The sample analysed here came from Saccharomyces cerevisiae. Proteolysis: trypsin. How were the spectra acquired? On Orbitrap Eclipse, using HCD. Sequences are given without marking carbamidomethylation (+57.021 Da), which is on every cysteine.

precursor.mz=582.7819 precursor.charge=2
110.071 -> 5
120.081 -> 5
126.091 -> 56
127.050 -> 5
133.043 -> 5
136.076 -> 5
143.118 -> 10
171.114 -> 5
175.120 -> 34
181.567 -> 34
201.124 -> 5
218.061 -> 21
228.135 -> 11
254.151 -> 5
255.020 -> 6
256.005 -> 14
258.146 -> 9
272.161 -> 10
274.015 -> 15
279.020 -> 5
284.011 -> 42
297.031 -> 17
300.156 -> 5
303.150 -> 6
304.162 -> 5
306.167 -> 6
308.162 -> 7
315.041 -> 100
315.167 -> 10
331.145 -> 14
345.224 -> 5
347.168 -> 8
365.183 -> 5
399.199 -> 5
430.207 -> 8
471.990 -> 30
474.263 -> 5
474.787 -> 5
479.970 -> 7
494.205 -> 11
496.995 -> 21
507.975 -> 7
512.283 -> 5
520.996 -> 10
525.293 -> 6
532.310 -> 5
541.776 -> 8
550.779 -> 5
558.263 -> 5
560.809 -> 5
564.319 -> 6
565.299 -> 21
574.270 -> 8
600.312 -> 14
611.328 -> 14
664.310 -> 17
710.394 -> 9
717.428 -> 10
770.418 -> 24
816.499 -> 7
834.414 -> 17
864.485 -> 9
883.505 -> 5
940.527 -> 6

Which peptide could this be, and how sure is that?
  CGIK[+42.0106]K[+42.0106]M[+15.9949]GDR	probable, 90%

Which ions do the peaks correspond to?
126.091: immonium K(ac)-17, 133.043: a1, 143.118: immonium K(ac), 175.120: y1, 218.061: b2, 303.150: a3, 331.145: b3, 347.168: y3, 430.207: y4-64, 494.205: y4, 550.779: precursor-64^2, 574.270: precursor-17^2, 600.312: y5-64, 664.310: y5, 770.418: y6-64, 834.414: y6, 883.505: y7-64, 940.527: y8-64

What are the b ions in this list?
b2 and b3.